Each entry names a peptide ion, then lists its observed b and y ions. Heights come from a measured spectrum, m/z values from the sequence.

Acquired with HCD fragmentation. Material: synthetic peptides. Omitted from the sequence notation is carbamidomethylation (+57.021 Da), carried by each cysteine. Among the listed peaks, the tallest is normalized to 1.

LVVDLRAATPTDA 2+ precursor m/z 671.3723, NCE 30
m/z 205.082 relInt 0.260 assignment y2
m/z 213.160 relInt 0.720 assignment b2
m/z 306.130 relInt 0.110 assignment y3
m/z 312.228 relInt 0.050 assignment b3
m/z 403.182 relInt 1.000 assignment y4
m/z 427.255 relInt 0.050 assignment b4
m/z 470.285 relInt 0.020 assignment b9^2
m/z 504.230 relInt 0.230 assignment y5
m/z 569.335 relInt 0.010 assignment b11^2
m/z 696.440 relInt 0.070 assignment b6
m/z 767.477 relInt 0.040 assignment b7
m/z 802.405 relInt 0.080 assignment y8
m/z 838.515 relInt 0.340 assignment b8
m/z 915.489 relInt 0.220 assignment y9
m/z 939.562 relInt 0.960 assignment b9
m/z 1030.516 relInt 0.230 assignment y10
m/z 1129.585 relInt 0.490 assignment y11
m/z 1137.663 relInt 0.130 assignment b11
m/z 1228.653 relInt 0.030 assignment y12

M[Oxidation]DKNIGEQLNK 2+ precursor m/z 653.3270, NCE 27
m/z 147.113 relInt 0.200 assignment y1
m/z 261.156 relInt 0.800 assignment y2
m/z 263.070 relInt 0.200 assignment b2
m/z 374.240 relInt 0.200 assignment y3
m/z 391.165 relInt 0.200 assignment b3
m/z 466.711 relInt 0.200 assignment b8^2
m/z 502.298 relInt 0.200 assignment y4
m/z 505.208 relInt 0.200 assignment b4
m/z 522.296 relInt 0.600 assignment y9^2
m/z 618.292 relInt 0.400 assignment b5
m/z 688.362 relInt 1.000 assignment y6
m/z 801.446 relInt 0.400 assignment y7
m/z 804.356 relInt 0.200 assignment b7
m/z 915.489 relInt 0.600 assignment y8
m/z 1045.498 relInt 0.200 assignment b9

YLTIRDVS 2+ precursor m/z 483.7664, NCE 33
m/z 106.050 relInt 0.030 assignment y1
m/z 277.155 relInt 0.090 assignment b2
m/z 378.202 relInt 0.010 assignment b3
m/z 476.246 relInt 0.060 assignment y4
m/z 589.330 relInt 0.120 assignment y5
m/z 690.378 relInt 1.000 assignment y6
m/z 762.414 relInt 0.050 assignment b6
m/z 803.462 relInt 0.190 assignment y7

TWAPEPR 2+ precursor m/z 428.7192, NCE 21
m/z 249.637 relInt 0.030 assignment y4^2
m/z 272.172 relInt 0.120 assignment y2
m/z 285.156 relInt 0.030 assignment y5^2
m/z 288.134 relInt 0.630 assignment b2
m/z 359.171 relInt 0.180 assignment b3
m/z 378.195 relInt 0.030 assignment y6^2
m/z 498.267 relInt 0.640 assignment y4
m/z 569.304 relInt 1.000 assignment y5
m/z 755.383 relInt 0.020 assignment y6

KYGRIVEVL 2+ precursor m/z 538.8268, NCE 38
m/z 132.102 relInt 0.290 assignment y1
m/z 231.170 relInt 0.120 assignment y2
m/z 253.148 relInt 0.030 assignment b4^2
m/z 292.166 relInt 0.020 assignment b2
m/z 309.690 relInt 0.020 assignment b5^2
m/z 359.224 relInt 0.080 assignment b6^2
m/z 423.745 relInt 0.240 assignment b7^2
m/z 459.281 relInt 0.230 assignment y4
m/z 473.279 relInt 0.060 assignment b8^2
m/z 505.288 relInt 0.110 assignment b4
m/z 618.372 relInt 0.060 assignment b5
m/z 717.441 relInt 0.130 assignment b6
m/z 785.488 relInt 0.510 assignment y7
m/z 846.483 relInt 1.000 assignment b7
m/z 945.552 relInt 0.120 assignment b8
m/z 948.551 relInt 0.850 assignment y8

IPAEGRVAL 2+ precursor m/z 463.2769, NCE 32
m/z 132.102 relInt 0.030 assignment y1
m/z 211.144 relInt 0.050 assignment b2
m/z 397.730 relInt 0.030 assignment b8^2
m/z 406.735 relInt 1.000 assignment y8^2
m/z 515.330 relInt 0.190 assignment y5
m/z 644.373 relInt 0.430 assignment y6
m/z 715.410 relInt 0.830 assignment y7
m/z 812.462 relInt 0.380 assignment y8